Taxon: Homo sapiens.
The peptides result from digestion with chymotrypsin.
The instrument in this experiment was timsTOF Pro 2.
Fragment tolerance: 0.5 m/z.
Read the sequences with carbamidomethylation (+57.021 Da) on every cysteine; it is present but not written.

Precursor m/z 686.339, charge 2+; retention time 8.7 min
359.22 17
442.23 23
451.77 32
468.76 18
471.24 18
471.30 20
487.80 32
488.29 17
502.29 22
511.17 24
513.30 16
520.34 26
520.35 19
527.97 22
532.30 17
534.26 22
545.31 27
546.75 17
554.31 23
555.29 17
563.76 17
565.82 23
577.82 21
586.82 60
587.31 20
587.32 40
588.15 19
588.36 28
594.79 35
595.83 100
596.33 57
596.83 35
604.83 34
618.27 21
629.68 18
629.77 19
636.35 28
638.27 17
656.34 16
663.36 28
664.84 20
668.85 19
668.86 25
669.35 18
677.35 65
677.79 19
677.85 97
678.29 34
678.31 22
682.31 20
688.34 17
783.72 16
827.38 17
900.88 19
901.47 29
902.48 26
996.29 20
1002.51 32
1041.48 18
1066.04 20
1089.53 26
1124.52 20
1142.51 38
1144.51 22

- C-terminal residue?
  The residue is tyrosine (Y).

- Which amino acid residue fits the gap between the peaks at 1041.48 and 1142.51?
  Measured gap 101.03 versus residue mass 101.05: a match to threonine (T).

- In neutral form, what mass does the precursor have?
  A neutral mass of 1370.663 Da follows from (m/z − 1.00728) × 2.

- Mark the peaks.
  595.83 [b11 2+]; 677.35 [parent-H2O 2+]; 1142.51 [y10]; 1002.51 [b9]; 901.47 [b8]; 588.36 [b5]; 1089.53 [b10]; 1124.52 [y10-H2O]; 471.24 [y4]; 1041.48 [y9]

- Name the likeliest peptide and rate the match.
  TKTTRTPDTSTY (confident)